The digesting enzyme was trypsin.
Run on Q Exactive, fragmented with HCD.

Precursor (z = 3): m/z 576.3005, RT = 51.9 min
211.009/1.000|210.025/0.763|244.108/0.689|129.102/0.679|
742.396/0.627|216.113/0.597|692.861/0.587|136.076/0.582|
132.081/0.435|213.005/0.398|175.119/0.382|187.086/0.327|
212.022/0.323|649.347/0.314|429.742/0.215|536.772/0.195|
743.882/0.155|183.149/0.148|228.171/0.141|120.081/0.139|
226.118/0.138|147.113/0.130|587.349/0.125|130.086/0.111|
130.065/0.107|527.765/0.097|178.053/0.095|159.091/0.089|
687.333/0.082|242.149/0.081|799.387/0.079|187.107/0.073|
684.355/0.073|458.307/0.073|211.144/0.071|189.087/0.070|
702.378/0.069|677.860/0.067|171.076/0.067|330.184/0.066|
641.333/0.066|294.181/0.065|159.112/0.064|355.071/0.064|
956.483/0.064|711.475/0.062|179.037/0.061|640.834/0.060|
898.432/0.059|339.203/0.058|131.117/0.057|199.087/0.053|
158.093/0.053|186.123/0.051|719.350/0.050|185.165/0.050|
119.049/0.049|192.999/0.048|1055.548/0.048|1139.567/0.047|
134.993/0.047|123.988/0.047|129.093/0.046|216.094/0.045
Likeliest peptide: GWVSPQVDRDELVAR
Match probability: 99%
Formula: C75H119N23O24
Calculated mass: 1725.8798 Da
Matched intensity: 35%
Observed mass: 1725.880 Da
Assigned peaks: 158.093 y1-NH3, 159.091 immonium W, 175.119 y1, 216.113 a2, 244.108 b2, 294.181 y5(2+), 429.742 y7(2+), 458.307 y4, 587.349 y5, 640.834 y11-NH3(2+), 641.333 y11-NH3(2+) M+1, 649.347 y11(2+), 692.861 y12(2+), 702.378 y6, 742.396 y13(2+), 956.483 y8-NH3, 1055.548 y9-NH3